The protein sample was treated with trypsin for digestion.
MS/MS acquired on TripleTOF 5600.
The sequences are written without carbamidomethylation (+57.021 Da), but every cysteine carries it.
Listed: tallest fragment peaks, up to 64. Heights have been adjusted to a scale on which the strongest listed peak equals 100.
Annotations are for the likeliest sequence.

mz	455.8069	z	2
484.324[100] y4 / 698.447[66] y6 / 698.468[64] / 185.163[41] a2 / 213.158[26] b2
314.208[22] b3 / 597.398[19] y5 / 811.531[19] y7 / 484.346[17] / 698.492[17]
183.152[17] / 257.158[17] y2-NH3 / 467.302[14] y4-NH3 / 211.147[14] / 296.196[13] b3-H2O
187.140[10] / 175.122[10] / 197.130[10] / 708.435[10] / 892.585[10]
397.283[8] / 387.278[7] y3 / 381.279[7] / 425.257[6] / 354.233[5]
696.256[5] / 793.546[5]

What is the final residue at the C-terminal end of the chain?
Arginine, R.

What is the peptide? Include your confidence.
1. VLTLPLVR: 99%

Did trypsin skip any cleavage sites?
No.

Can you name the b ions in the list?
b2 and b3.